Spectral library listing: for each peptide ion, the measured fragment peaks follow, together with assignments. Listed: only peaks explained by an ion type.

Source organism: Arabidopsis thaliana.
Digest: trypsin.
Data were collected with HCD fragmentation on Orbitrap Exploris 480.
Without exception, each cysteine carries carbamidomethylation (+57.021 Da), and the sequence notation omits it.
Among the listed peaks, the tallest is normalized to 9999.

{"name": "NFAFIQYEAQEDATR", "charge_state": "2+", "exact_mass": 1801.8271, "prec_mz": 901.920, "peaks": {"120.081": [2996, "imm(F)"],"136.076": [1990, "imm(Y)"],"175.118": [1712, "y1+"],"234.123": [3677, "a2+"],"245.093": [920, "b2-NH3+"],"262.118": [9999, "b2+"],"315.148": [996, "b3-H2O+"],"333.155": [8533, "b3+"],"347.204": [1795, "y3+"],"462.230": [1794, "y4+"],"480.223": [2687, "b4+"],"790.371": [1777, "y7+"],"919.406": [3574, "y8+"],"1082.474": [5401, "y9+"],"1192.510": [1067, "y10-H2O+"],"1193.501": [1400, "y10-NH3+"],"1210.530": [5762, "y10+"],"1323.597": [4329, "y11+"],"1470.691": [3339, "y12+"],"1541.711": [1716, "y13+"]}}
Reliability: 99%

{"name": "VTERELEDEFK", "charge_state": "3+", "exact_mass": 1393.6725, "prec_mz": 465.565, "peaks": {"120.080": [9999, "imm(F)"],"129.102": [5234, "y1-H2O+"],"130.086": [2992, "y1-NH3+"],"147.113": [5210, "y1+"],"173.128": [1871, "a2+"],"201.123": [586, "b2+"],"294.181": [4356, "y2+"],"423.220": [947, "y3+"],"533.262": [681, "y8++"],"538.244": [594, "y4+"],"597.780": [1934, "y9++"],"639.797": [603, "y10-NH3++"],"648.307": [6721, "y10++"],"667.286": [858, "y5+"]}}
Reliability: 99%